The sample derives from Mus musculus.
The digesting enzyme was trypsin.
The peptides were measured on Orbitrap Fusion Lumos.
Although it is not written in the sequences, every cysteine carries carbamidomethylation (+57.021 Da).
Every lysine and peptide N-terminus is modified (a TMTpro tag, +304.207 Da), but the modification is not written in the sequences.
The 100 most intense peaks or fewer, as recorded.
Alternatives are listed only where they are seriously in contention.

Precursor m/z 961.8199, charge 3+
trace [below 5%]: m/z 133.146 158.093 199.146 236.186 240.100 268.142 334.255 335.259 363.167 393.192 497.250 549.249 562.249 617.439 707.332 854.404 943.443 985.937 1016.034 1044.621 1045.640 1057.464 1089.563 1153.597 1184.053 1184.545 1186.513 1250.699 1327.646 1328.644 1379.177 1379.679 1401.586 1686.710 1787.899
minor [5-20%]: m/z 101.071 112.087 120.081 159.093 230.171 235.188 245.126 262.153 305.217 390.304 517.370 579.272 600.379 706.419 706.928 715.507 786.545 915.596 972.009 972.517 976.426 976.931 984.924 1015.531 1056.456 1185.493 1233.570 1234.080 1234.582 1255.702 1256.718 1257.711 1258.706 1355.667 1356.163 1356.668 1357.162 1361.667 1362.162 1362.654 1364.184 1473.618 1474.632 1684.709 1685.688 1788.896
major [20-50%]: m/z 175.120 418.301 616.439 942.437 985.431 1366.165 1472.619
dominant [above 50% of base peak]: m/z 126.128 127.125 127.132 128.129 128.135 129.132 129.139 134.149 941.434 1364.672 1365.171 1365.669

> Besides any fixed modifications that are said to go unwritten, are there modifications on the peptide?
Negative.

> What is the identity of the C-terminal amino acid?
Residue: arginine (R).

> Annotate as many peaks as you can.
mz,ion
101.071,Q immonium
112.087,R-NH3 immonium
120.081,F immonium
126.128,reporter ion
127.125,reporter ion
127.132,reporter ion
128.129,reporter ion
128.135,reporter ion
129.132,reporter ion
129.139,reporter ion
133.146,reporter ion
134.149,reporter ion
158.093,y1-NH3
159.093,W immonium
175.120,y1
199.146,int VV
245.126,y2-NH3
262.153,y2
305.217,whole tag
363.167,int SFQ
390.304,a1
393.192,y3
418.301,b1
497.250,int QRPD
517.370,b2
549.249,int SFQW
562.249,y4-NH3
579.272,y4
600.379,b8++
616.439,b3
617.439,b3 M+1
706.419,b10++
707.332,y5
715.507,b4
786.545,b5
854.404,y6
915.596,b6
941.434,y7
942.437,y7 M+1
943.443,y7 M+2
972.009,b15++
972.517,b15++ M+1
976.426,y16-NH3++
976.931,y16-NH3++ M+1
984.924,y16++
985.431,y16++ M+1
985.937,y16++ M+2
1015.531,b16++
1016.034,b16++ M+1
1056.456,y8
1057.464,y8 M+1
1185.493,y9
1233.570,y21++
1234.080,y21++ M+1
1234.582,y21++ M+2
1401.586,y11
1472.619,y12
1473.618,y12 M+1
1474.632,y12 M+2
1684.709,y14

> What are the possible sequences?
IVVVAEQRPDASEEDSFQWMSR
Assignment confidence: confident, 99%
Also possible: -

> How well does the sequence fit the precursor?
Calc. m/z 961.8137, error +6.4 ppm.

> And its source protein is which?
Disco-interacting protein 2 homolog B (Dip2b, Q3UH60), residues 857 to 878.

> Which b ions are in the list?
b1, b2, b3, b4, b5, b6, b8, b10, b15 and b16.